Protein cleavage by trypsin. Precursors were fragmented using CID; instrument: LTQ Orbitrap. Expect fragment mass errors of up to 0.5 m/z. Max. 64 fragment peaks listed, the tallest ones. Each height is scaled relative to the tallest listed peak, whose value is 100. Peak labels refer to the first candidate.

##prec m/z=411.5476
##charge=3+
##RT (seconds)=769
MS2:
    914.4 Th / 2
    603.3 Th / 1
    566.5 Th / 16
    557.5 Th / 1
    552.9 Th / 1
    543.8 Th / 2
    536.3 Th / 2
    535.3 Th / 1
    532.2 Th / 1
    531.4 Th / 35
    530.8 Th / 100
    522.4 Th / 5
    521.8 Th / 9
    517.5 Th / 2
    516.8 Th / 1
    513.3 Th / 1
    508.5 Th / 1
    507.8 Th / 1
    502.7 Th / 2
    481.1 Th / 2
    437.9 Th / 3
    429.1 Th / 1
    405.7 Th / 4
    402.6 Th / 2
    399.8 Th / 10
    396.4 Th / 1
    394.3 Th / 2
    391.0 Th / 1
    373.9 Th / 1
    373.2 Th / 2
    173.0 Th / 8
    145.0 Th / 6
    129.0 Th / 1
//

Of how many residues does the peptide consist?
Length: 11 residues.

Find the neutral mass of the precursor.
The neutral mass is 1231.621 Da, from (m/z − 1.00728) × 3.

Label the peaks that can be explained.
y7++	437.9
y8++	502.7
y9++	530.8
y10++	566.5
b2	173.0
y9-H2O++	521.8
a2	145.0
precursor-H2O+++	405.7

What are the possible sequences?
TAGEELGHYKK [very high, 99%]